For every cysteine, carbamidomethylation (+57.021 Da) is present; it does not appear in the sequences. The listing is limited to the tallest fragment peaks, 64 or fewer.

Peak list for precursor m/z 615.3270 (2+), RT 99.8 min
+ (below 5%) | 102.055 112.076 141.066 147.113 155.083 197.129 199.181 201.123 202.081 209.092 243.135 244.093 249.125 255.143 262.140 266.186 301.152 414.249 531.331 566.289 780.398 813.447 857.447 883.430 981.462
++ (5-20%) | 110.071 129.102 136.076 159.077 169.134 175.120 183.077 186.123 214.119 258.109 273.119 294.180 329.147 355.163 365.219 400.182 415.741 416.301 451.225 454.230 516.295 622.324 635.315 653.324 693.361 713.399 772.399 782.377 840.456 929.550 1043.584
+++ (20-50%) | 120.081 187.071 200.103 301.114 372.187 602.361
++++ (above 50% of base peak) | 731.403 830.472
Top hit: GENVVEADLKR - 0.99
PTMs: none; Chemical formula: C51H88N16O19; Theoretical neutral mass: 1228.6412 Da; Share of listed intensity explained: 53%; Bonds covered: 7 of 10; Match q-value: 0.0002; Protein's organism: Saccharomyces cerevisiae; Termini: one end was not made by the enzyme; Order not fixed by the main ion series: G1-E2, A7-D8, L9-K10
Peak labels: Imm-E = 102.06; a2 = 159.08; y1 = 175.12; internal NV-CO = 186.12; b2 = 187.07; internal NV = 214.12; internal EN = 244.09; a3 = 273.12; b3 = 301.11; a4 = 372.19; b4 = 400.18; y7^2 = 415.74; y3 = 416.30; y5 = 602.36; y6-H2O = 713.40; y6 = 731.40; y7-NH3 = 813.45; y7 = 830.47; y9 = 1043.58

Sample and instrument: Taxon: Saccharomyces cerevisiae. Conditions of this sample: material: mitochondria. Peptides were generated by digestion with trypsin. Analysis was carried out on Orbitrap Exploris 480.